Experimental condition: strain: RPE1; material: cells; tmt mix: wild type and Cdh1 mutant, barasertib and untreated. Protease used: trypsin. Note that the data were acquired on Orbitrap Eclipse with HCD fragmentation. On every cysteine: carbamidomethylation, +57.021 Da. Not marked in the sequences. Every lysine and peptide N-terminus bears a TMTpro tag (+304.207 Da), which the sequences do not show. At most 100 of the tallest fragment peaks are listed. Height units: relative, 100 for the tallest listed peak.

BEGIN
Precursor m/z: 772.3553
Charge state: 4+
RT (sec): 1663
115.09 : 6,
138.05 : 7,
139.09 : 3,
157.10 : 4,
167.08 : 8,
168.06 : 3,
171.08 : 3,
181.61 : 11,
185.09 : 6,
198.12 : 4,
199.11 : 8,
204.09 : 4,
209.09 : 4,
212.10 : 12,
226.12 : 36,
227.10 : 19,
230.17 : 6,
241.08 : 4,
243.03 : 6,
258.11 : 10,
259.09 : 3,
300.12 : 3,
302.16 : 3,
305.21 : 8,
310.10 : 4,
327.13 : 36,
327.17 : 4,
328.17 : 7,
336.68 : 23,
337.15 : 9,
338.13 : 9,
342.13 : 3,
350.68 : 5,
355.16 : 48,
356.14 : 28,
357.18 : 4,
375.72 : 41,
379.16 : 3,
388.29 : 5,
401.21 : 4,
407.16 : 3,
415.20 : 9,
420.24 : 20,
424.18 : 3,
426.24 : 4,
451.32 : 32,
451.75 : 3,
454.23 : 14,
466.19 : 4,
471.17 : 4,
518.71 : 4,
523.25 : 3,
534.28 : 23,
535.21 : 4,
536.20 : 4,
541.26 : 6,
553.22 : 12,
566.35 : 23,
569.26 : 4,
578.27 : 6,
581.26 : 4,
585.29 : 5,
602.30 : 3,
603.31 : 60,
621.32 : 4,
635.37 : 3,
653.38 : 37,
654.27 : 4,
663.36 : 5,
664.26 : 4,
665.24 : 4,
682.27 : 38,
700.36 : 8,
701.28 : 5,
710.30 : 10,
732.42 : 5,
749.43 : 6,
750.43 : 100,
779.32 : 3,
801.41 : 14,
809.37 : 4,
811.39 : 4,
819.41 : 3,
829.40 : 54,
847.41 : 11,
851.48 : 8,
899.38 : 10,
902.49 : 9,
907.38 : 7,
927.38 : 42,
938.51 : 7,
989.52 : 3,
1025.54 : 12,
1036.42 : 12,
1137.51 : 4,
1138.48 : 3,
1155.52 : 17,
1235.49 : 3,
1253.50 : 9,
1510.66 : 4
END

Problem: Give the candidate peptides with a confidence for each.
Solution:
#1 DNS(ph)PEPNDPEEPQEVSSTPSDK, 99%

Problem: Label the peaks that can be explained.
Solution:
PS-CO internal: 157.10
PS-H2O internal: 167.08
PS internal: 185.09
PQ-CO internal: 198.12
TP internal: 199.11
PE-H2O internal: 209.09
PN internal: 212.10
PQ internal: 226.12
PE internal: 227.10
EE-H2O internal: 241.08
QE internal: 258.11
EE internal: 259.09
PSD internal: 300.12
cleaved tag: 305.21
PND internal: 327.13
EPQ-H2O internal: 337.15
PEE-H2O internal: 338.13
DPE internal: 342.13
EPQ internal: 355.16
PEE internal: 356.14
QEV internal: 357.18
y4^2: 375.72
b1: 420.24
PNDP internal: 424.18
y1: 451.32
PQEV internal: 454.23
DPEE internal: 471.17
b2: 534.28
PQEVS internal: 541.26
PEPND internal: 553.22
y2: 566.35
PEEPQ internal: 581.26
b3-H3PO4: 603.31
y3-H2O: 635.37
y3: 653.38
PNDPEE internal: 682.27
b4-H3PO4: 700.36
b3: 701.28
PEEPQE internal: 710.30
y4-H2O: 732.42
y4: 750.43
b5-H3PO4: 829.40
y5: 851.48
a5: 899.38
b5: 927.38
y6: 938.51
y7: 1025.54
b8-H3PO4: 1155.52
b8-H2O: 1235.49
b8: 1253.50
b11-H3PO4: 1510.66